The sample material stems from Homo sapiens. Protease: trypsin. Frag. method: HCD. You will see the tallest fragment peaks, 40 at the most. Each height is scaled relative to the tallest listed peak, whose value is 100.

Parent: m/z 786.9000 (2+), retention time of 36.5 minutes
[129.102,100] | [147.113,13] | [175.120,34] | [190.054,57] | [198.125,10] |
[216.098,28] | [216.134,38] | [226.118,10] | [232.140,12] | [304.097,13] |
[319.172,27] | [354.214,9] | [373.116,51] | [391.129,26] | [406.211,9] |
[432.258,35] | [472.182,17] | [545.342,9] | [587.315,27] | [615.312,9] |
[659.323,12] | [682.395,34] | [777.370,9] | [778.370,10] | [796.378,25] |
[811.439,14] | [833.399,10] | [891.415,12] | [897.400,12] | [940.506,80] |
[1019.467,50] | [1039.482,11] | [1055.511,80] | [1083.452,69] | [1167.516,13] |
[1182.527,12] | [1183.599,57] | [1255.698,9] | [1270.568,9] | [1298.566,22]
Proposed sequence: SSSKKDEEHILSGR [90%]
Mods: none; Share of listed intensity explained: 30%; Cleavages seen: 9 of 13; Protein's organism: Homo sapiens; Residues whose order the peaks leave open: S1-K4, D6-E7
Labelled peaks:
[129.102,100] "?" | [147.113,13] "?" | [175.120,34] "y1+" | [190.054,57] "?" | [198.125,10] "?" |
[216.098,28] "?" | [216.134,38] "?" | [226.118,10] "?" | [232.140,12] "y2+" | [304.097,13] "?" |
[319.172,27] "y3+" | [354.214,9] "?" | [373.116,51] "?" | [391.129,26] "?" | [406.211,9] "?" |
[432.258,35] "y4+" | [472.182,17] "?" | [545.342,9] "y5+" | [587.315,27] "?" | [615.312,9] "b6-H2O+" |
[659.323,12] "?" | [682.395,34] "y6+" | [777.370,9] "?" | [778.370,10] "?" | [796.378,25] "?" |
[811.439,14] "y7+" | [833.399,10] "?" | [891.415,12] "b8+" | [897.400,12] "?" | [940.506,80] "?" |
[1019.467,50] "?" | [1039.482,11] "?" | [1055.511,80] "y9+" | [1083.452,69] "?" | [1167.516,13] "?" |
[1182.527,12] "?" | [1183.599,57] "y10+" | [1255.698,9] "?" | [1270.568,9] "?" | [1298.566,22] "?"
Likely also present: RMEELHNQEMQK [z=2] - y1+ 147.11, y3+ 406.21, b6+ 796.38, b9+ 1167.52, b10+ 1298.57